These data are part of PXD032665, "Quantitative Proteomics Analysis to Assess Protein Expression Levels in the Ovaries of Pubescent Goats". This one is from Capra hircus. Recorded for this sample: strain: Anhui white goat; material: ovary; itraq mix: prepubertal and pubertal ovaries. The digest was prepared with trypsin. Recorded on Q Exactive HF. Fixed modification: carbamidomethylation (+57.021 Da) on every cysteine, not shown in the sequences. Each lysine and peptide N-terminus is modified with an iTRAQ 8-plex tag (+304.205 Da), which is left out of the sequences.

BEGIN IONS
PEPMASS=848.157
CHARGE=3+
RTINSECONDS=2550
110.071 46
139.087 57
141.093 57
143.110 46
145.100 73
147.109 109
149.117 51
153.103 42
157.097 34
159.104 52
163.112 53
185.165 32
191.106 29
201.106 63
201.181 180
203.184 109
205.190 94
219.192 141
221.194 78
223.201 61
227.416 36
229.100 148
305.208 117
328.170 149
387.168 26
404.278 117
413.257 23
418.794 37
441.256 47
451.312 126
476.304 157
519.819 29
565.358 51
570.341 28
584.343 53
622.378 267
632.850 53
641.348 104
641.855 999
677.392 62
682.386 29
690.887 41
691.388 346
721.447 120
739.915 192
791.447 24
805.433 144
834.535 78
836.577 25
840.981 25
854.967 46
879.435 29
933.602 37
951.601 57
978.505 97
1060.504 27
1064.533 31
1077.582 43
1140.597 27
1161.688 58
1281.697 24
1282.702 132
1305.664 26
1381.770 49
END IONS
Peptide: VKDSEDVPMVLVGNK
Match confidence: confident
Competing matches: none found
Calculated mass: 2541.4604 Da
Bonds covered: 14 of 14
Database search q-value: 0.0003
Organism: Capra hircus
Precursor neutral mass: 2541.449 Da
Residues whose order the peaks leave open: none
Assigned peaks: 157.097 (int. VG) | 201.106 (int. PM-CO) | 229.100 (int. PM) | 305.208 (tag ion) | 328.170 (int. VPM) | 404.278 (b1) | 418.794 (b2 2+) | 451.312 (y1) | 476.304 (b3 2+) | 519.819 (b4 2+) | 565.358 (y2) | 584.343 (b5 2+) | 622.378 (y3) | 632.850 (b6-H2O 2+) | 641.855 (b6 2+) | 682.386 (b7-H2O 2+) | 691.388 (b7 2+) | 721.447 (y4) | 739.915 (b8 2+) | 805.433 (b9 2+) | 834.535 (y5) | 836.577 (b2) | 854.967 (b10 2+) | 933.602 (y6) | 951.601 (b3) | 1161.688 (y8) | 1282.702 (b6) | 1381.770 (b7)